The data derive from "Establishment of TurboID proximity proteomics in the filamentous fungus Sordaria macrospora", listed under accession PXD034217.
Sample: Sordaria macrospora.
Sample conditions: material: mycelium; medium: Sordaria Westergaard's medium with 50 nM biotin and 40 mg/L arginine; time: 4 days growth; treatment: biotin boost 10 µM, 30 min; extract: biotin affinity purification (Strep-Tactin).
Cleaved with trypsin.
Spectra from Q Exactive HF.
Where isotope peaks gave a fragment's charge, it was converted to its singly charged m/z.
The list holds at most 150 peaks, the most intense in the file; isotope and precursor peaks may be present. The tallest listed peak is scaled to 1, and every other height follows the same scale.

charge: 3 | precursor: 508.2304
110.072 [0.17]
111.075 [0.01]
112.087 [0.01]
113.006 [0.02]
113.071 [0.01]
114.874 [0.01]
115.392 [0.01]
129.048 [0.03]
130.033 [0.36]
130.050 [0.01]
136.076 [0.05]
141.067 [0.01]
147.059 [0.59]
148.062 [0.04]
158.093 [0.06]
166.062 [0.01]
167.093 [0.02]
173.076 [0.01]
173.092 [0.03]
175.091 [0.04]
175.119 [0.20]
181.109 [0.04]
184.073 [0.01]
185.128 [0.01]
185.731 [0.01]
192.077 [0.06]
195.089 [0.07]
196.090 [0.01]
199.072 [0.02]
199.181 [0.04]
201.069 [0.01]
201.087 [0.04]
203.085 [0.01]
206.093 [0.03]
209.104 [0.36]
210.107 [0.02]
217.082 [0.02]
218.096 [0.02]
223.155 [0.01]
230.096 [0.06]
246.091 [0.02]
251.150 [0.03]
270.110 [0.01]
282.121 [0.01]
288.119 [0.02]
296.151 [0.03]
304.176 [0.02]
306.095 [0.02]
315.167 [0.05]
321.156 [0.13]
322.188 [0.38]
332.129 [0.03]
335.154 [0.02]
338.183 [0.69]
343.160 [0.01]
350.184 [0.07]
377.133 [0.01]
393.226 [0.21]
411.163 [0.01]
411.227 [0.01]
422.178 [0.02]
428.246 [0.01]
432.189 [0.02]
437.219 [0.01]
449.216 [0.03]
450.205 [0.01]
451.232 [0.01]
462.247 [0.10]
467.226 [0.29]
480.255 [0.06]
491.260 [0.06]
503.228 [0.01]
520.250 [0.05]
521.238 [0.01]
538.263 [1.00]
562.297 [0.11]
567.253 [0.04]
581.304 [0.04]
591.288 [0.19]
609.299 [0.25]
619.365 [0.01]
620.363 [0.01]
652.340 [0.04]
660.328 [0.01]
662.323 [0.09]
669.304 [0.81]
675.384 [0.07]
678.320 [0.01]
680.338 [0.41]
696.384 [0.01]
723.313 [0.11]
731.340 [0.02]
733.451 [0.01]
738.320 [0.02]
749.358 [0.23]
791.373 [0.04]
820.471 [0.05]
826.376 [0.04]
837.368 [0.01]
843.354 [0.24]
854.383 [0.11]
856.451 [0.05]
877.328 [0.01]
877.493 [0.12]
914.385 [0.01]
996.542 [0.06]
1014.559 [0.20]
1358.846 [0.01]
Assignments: 110.072 [imm(H)], 111.075 [imm(H) iso1], 112.087 [imm(R-NH3)], 136.076 [imm(Y)], 158.093 [y1-NH3], 173.092 [EA-CO internal], 175.091 [MA-CO internal], 175.119 [y1], 181.109 [a2], 185.128 [IA internal], 199.072 [SE-H2O internal], 201.087 [EA internal], 203.085 [MA internal], 209.104 [b2], 210.107 [b2 iso1], 217.082 [SE internal], 218.096 [AC(pam)-CO internal], 223.155 [HI-CO internal], 246.091 [AC(pam) internal], 251.150 [HI internal], 270.110 [ASE-H2O internal], 288.119 [ASE internal], 296.151 [b6-H2O(2+)], 304.176 [b3-H2O], 306.095 [C(pam)M internal], 321.156 [y2-NH3], 322.188 [b3], 332.129 [MAE internal], 335.154 [y5(2+)], 338.183 [y2], 377.133 [AC(pam)M internal], 393.226 [b4], 422.178 [y6(2+)], 449.216 [y3-H2O], 462.247 [b5-H2O], 467.226 [y3], 480.255 [b5], 520.250 [y4-H2O], 521.238 [y4-NH3], 538.263 [y4], 581.304 [a6], 591.288 [b6-H2O], 609.299 [b6], 652.340 [a7], 662.323 [b7-H2O], 669.304 [y5], 680.338 [b7], 843.354 [y6], 854.383 [b8], 914.385 [y7]
Ranking:
  AHIASEAC(pam)MAEYR - good
Modifications: propionamide on C8 | Formula: C63H99N19O21S2 | Precursor mass error: -0.7 ppm | Intensity explained: 69% | Backbone bonds with an ion: 11 of 12 | Source protein: Biotin carboxylase (SMACR_09567, A0A8S8ZG96) | Organism: Sordaria macrospora | Order not shown by the fragments: A1-H2